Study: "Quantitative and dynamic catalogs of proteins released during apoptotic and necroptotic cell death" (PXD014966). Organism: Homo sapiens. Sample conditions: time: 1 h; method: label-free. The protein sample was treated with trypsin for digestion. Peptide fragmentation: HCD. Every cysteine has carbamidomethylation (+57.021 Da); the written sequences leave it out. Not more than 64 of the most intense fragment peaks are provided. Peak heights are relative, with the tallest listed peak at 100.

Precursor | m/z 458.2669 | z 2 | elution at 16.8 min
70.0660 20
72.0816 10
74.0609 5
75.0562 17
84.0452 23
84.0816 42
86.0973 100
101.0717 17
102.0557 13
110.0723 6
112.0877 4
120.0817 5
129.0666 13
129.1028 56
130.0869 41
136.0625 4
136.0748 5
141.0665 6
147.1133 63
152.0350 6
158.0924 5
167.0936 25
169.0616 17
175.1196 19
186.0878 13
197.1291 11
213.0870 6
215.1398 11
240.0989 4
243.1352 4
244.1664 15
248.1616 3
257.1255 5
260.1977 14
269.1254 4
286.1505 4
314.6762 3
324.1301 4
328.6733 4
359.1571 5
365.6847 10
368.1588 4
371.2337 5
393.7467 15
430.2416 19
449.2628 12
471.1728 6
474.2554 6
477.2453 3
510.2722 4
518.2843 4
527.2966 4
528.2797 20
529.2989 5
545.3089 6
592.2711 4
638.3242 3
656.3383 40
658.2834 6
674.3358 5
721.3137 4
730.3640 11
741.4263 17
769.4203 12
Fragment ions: [(84.0452, "imm E-H2O"), (84.0816, "imm K-NH3"), (86.0973, "imm L/I"), (101.0717, "imm Q"), (102.0557, "a(1)+"), (112.0877, "imm R-NH3"), (129.1028, "y(1)-H2O+"), (130.0869, "y(1)-NH3+"), (147.1133, "y(1)+"), (215.1398, "internal-LE-CO"), (243.1352, "internal-LE"), (260.1977, "y(2)+"), (269.1254, "b(2)-NH3+"), (286.1505, "b(2)+"), (328.6733, "b(5)++"), (393.7467, "y(6)++"), (449.2628, "precursor-H2O++"), (510.2722, "b(4)-H2O+"), (527.2966, "internal-RLEQ"), (528.2797, "b(4)+"), (638.3242, "b(5)-H2O+"), (656.3383, "b(5)+"), (741.4263, "a(6)+"), (769.4203, "b(6)+")]
Best hit: ERLEQIK
How sure: 75%
Other possibilities: ELREQLK, probability 20%
Another sequence also explains some of the peaks.
Measured neutral mass: 914.519 Da